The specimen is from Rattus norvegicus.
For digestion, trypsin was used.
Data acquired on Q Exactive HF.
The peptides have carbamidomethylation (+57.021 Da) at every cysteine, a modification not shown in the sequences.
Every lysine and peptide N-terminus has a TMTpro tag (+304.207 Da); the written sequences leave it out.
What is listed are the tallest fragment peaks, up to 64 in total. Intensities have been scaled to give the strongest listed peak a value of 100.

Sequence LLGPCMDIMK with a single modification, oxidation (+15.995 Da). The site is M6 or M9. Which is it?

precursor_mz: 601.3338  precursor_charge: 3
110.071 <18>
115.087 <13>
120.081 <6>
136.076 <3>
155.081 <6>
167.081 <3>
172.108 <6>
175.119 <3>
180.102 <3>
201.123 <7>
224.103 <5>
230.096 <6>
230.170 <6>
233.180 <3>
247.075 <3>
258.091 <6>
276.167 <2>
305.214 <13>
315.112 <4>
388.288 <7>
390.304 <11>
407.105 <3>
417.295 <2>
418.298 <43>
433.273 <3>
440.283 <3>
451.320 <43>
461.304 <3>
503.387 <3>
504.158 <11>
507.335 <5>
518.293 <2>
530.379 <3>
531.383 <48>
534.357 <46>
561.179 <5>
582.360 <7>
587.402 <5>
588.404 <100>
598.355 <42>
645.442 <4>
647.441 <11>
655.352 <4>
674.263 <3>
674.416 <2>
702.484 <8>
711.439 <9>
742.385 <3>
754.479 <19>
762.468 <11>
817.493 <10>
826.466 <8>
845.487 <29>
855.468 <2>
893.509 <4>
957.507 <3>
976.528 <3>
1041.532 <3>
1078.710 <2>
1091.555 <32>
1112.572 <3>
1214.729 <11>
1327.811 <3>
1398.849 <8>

It is M9, and not M6, that fits y2 at 598.355, y3 at 711.439 and b7 at 1091.555. The modification is assigned to M9: LLGPCMDIM(ox)K.

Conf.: very strong
Ions assigned: 451.320 y1, 598.355 y2, 711.439 y3, 826.466 y4, 957.507 y5, 418.298 b1, 531.383 b2, 588.404 b3, 845.487 b5, 976.528 b6, 1091.555 b7, 534.357 y2-CH4SO, 647.441 y3-CH4SO, 762.468 y4-CH4SO, 893.509 y5-CH4SO, 390.304 a1, 503.387 a2, 817.493 a5, 155.081 int(GP), 230.096 int(PC-CO), 247.075 int(MD), 258.091 int(PC), 315.112 int(GPC), 407.105 int(CMD), 504.158 int(PCMD), 305.214 cleaved tag